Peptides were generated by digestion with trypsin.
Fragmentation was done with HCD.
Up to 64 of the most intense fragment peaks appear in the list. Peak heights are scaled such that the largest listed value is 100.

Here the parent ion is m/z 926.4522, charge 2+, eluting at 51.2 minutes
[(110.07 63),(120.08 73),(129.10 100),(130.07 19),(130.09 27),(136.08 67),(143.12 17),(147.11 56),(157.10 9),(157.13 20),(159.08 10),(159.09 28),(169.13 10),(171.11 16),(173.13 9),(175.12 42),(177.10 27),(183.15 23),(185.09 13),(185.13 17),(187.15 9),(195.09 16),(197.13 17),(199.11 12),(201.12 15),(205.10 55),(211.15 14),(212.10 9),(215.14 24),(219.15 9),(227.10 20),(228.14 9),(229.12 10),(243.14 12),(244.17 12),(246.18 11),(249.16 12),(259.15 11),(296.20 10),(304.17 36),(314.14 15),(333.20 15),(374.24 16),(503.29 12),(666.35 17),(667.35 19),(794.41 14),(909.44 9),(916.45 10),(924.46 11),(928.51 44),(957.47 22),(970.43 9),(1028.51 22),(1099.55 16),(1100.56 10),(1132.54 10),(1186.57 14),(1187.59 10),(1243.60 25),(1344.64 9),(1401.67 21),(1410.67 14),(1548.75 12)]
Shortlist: {"GFVFGTGSAAYQYEGAVK": "very high, 99%"}
Modifications: none
Calculated monoisotopic mass: 1850.8839 Da
Bonds covered: 14 of 17
Precursor neutral mass: 1850.890 Da
Stretches of unproven order: G1-F2, G7-S8, G15-A16
Peak labels: 147.11 -> y1+ +K; 246.18 -> y2+ +V; 374.24 -> y4+ +GA; 503.29 -> y5+ +E; 666.35 -> y6+ +Y; 794.41 -> y7+ +Q; 957.47 -> y8+ +Y; 1028.51 -> y9+ +A; 1099.55 -> y10+ +A; 1243.60 -> y12+ +GS; 1344.64 -> y13+ +T; 1401.67 -> y14+ +G; 1548.75 -> y15+ +F; 205.10 -> b2+ +GF; 304.17 -> b3+ +V; 1186.57 -> b12+; 129.10 -> y1-H2O+; 130.09 -> y1-NH3+; 177.10 -> a2+; 143.12 -> internal AV-CO; 159.08 -> internal GT; 171.11 -> internal AV; 228.14 -> internal GAV; 120.08 -> imm F; 136.08 -> imm Y